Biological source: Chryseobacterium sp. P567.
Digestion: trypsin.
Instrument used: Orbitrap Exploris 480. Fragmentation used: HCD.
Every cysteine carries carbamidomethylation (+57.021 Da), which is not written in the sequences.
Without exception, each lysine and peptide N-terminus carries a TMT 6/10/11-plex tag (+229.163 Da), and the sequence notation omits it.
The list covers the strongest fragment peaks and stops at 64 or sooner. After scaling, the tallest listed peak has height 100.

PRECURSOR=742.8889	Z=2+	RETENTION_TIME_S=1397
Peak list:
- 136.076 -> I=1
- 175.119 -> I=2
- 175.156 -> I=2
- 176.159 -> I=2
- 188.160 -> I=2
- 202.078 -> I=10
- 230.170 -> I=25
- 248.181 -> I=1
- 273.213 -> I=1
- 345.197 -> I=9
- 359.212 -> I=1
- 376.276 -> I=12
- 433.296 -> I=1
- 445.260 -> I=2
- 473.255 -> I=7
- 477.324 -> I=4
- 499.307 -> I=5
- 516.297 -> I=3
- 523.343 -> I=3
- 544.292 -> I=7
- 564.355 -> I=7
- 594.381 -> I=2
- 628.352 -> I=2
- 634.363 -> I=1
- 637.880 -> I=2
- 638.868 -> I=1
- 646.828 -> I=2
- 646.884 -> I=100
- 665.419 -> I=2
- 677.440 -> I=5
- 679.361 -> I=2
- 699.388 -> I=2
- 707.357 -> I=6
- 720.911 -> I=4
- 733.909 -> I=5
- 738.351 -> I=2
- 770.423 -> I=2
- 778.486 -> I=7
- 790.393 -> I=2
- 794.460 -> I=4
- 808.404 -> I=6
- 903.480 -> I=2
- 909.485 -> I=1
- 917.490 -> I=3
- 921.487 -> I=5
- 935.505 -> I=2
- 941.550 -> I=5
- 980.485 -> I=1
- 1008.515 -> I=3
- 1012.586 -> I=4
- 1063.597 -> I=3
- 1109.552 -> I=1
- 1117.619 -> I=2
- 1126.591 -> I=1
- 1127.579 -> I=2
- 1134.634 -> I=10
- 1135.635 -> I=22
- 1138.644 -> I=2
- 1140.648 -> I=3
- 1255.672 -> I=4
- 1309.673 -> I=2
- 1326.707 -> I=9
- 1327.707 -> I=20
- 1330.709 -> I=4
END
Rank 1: ESYEIEEK (50%)
Measured neutral mass: 1483.763 Da
Peaks accounted for: 230.170 is tag ion, 376.276 is y1, 738.351 is b4, 1126.591 is y7, 1109.552 is y7-NH3, 136.076 is immonium Y, 359.212 is b1, 980.485 is b6, 634.363 is y3